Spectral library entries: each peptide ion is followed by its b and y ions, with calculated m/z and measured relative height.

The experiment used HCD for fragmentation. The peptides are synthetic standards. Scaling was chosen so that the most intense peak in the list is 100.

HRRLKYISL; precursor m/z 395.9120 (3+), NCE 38
(110.071, 53) (immonium H)
(132.102, 100) (y1)
(219.134, 44) (y2)
(225.638, 17) (b3 2+)
(282.180, 14) (b4 2+)
(294.167, 10) (b2)
(346.227, 86) (b5 2+)
(427.759, 47) (b6 2+)
(450.268, 8) (b3)
(484.301, 14) (b7 2+)
(527.817, 10) (b8 2+)
(563.352, 37) (b4)
(691.447, 6) (b5)
(854.511, 9) (b6)

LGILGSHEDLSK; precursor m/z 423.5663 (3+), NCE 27
(147.113, 10) (y1)
(171.113, 27) (b2)
(234.145, 10) (y2)
(284.197, 12) (b3)
(347.229, 13) (y3)
(364.682, 12) (y6 2+)
(397.281, 1) (b4)
(408.198, 10) (y7 2+)
(436.709, 49) (y8 2+)
(462.256, 5) (y4)
(493.251, 100) (y9 2+)
(549.793, 20) (y10 2+)
(578.304, 84) (y11 2+)
(591.298, 8) (y5)
(728.357, 10) (y6)
(815.389, 8) (y7)
(872.411, 43) (y8)
(922.463, 5) (b9)
(985.495, 20) (y9)

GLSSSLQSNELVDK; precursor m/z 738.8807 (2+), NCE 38
(147.113, 57) (y1)
(171.113, 95) (b2)
(258.145, 50) (b3)
(262.140, 100) (y2)
(361.208, 53) (y3)
(432.209, 7) (b5)
(474.292, 47) (y4)
(603.335, 18) (y5)
(717.378, 23) (y6)
(804.410, 73) (y7)
(932.468, 37) (y8)
(1045.552, 25) (y9)
(1132.584, 19) (y10)
(1219.616, 9) (y11)
(1306.649, 13) (y12)

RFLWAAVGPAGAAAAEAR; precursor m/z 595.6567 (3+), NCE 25
(175.119, 10) (y1)
(246.156, 6) (y2)
(337.692, 3) (b5 2+)
(373.211, 13) (b6 2+)
(375.199, 7) (y3)
(417.261, 4) (b3)
(422.745, 10) (b7 2+)
(442.733, 100) (y10 2+)
(446.236, 25) (y4)
(451.256, 27) (b8 2+)
(471.244, 72) (y11 2+)
(499.782, 5) (b9 2+)
(517.273, 47) (y5)
(520.778, 13) (y12 2+)
(535.301, 9) (b10 2+)
(563.811, 23) (b11 2+)
(588.310, 53) (y6)
(591.815, 14) (y14 2+)
(599.330, 24) (b12 2+)
(603.340, 8) (b4)
(634.849, 10) (b13 2+)
(659.347, 29) (y7)
(670.367, 5) (b14 2+)
(674.377, 15) (b5)
(716.369, 72) (y8)
(745.414, 66) (b6)
(787.406, 23) (y9)
(844.483, 64) (b7)
(884.458, 39) (y10)
(901.504, 62) (b8)
(941.480, 29) (y11)

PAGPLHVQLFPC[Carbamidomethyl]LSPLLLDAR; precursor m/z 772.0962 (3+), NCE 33
(169.097, 13) (b2)
(175.119, 15) (y1)
(226.119, 8) (b3)
(246.156, 57) (y2)
(361.183, 6) (y3)
(399.248, 13) (y7 2+)
(400.724, 65) (b8 2+)
(436.255, 6) (b5)
(457.266, 49) (b9 2+)
(474.267, 19) (y4)
(530.801, 8) (b10 2+)
(573.314, 18) (b6)
(587.351, 16) (y5)
(627.847, 29) (y11 2+)
(659.342, 14) (b12 2+)
(672.383, 20) (b7)
(700.435, 10) (y6)
(701.382, 6) (y12 2+)
(797.488, 100) (y7)
(800.441, 23) (b8)
(884.520, 75) (y8)
(913.525, 41) (b9)
(997.604, 38) (y9)
(1060.594, 77) (b10)
(1157.635, 18) (y10)
(1254.688, 68) (y11)
(1401.756, 7) (y12)

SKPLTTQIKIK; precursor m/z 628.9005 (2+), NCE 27
(147.113, 11) (y1)
(216.134, 30) (b2)
(260.197, 10) (y2)
(388.292, 2) (y3)
(521.337, 100) (y9 2+)
(555.848, 2) (b10 2+)
(628.366, 43) (b6)
(730.482, 5) (y6)
(831.530, 15) (y7)
(944.614, 3) (y8)
(997.604, 2) (b9)
(1041.667, 78) (y9)
(1110.688, 2) (b10)

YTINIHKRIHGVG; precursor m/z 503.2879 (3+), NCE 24
(175.108, 2) (y2)
(232.129, 1) (y3)
(265.118, 19) (b2)
(369.188, 2) (y4)
(383.738, 1) (y7 2+)
(452.267, 5) (y8 2+)
(482.272, 1) (y5)
(508.809, 4) (y9 2+)
(565.831, 26) (y10 2+)
(622.373, 100) (y11 2+)
(638.373, 1) (y6)
(638.867, 5) (b10 2+)
(667.378, 6) (b11 2+)
(672.897, 74) (y12 2+)
(716.912, 1) (b12 2+)
(766.468, 2) (y7)
(903.527, 1) (y8)

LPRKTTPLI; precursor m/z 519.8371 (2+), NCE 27
(132.102, 5) (y1)
(211.144, 17) (b2)
(245.186, 3) (y2)
(342.239, 25) (y3)
(349.221, 2) (b6 2+)
(367.245, 1) (b3)
(397.748, 25) (b7 2+)
(443.286, 3) (y4)
(454.290, 100) (b8 2+)
(463.295, 33) (y8 2+)
(495.340, 2) (b4)
(596.388, 4) (b5)
(672.429, 1) (y6)
(697.436, 36) (b6)
(794.488, 7) (b7)
(828.530, 2) (y7)
(907.572, 6) (b8)
(925.583, 4) (y8)

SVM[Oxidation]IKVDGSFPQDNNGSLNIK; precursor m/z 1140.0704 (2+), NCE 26
(334.143, 58) (b3)
(374.240, 19) (y3)
(447.227, 23) (b4)
(631.377, 15) (y6)
(674.391, 28) (b6)
(745.420, 18) (y7)
(789.417, 45) (b7)
(846.439, 11) (b8)
(859.463, 33) (y8)
(916.961, 18) (y17 2+)
(933.471, 12) (b9)
(973.503, 28) (y18 2+)
(974.490, 15) (y9)
(1010.476, 13) (b19 2+)
(1047.020, 35) (y19 2+)
(1067.018, 25) (b20 2+)
(1080.539, 25) (b10)
(1199.601, 100) (y11)
(1346.670, 14) (y12)
(1490.723, 59) (y14)
(1605.750, 64) (y15)
(1704.819, 43) (y16)

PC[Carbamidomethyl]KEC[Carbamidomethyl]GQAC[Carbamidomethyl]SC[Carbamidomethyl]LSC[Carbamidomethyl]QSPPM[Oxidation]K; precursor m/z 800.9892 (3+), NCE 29
(147.113, 10) (y1)
(391.201, 17) (y3)
(466.192, 19) (b8 2+)
(488.254, 100) (y4)
(575.286, 22) (y5)
(703.344, 11) (y6)
(860.339, 27) (b7)
(863.375, 24) (y7)
(931.376, 18) (b8)
(950.407, 46) (y8)
(1063.491, 16) (y9)
(1091.407, 10) (b9)
(1223.522, 12) (y10)
(1310.554, 13) (y11)

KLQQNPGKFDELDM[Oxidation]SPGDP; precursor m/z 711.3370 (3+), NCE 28
(116.071, 100) (y1)
(231.098, 11) (y2)
(242.186, 4) (b2)
(288.119, 4) (y3)
(370.245, 5) (b3)
(385.172, 23) (y4)
(498.303, 4) (b4)
(612.346, 12) (b5)
(699.872, 8) (b12 2+)
(757.386, 19) (b13 2+)
(766.421, 7) (b7)
(830.904, 11) (b14 2+)
(874.420, 36) (b15 2+)
(894.516, 6) (b8)
(1008.970, 51) (b18 2+)

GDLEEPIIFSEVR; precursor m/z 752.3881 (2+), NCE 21
(173.056, 1) (b2)
(175.119, 2) (y1)
(274.187, 3) (y2)
(286.140, 12) (b3)
(403.230, 2) (y3)
(415.182, 18) (b4)
(480.779, 10) (y8 2+)
(490.262, 12) (y4)
(544.225, 41) (b5)
(545.301, 4) (y9 2+)
(609.822, 4) (y10 2+)
(637.330, 21) (y5)
(641.278, 2) (b6)
(666.364, 7) (y11 2+)
(723.877, 1) (y12 2+)
(750.414, 10) (y6)
(754.362, 6) (b7)
(863.499, 3) (y7)
(867.446, 11) (b8)
(960.551, 100) (y8)
(1014.514, 5) (b9)
(1089.594, 23) (y9)
(1101.546, 1) (b10)
(1218.636, 8) (y10)
(1230.589, 1) (b11)
(1329.657, 1) (b12)
(1331.721, 1) (y11)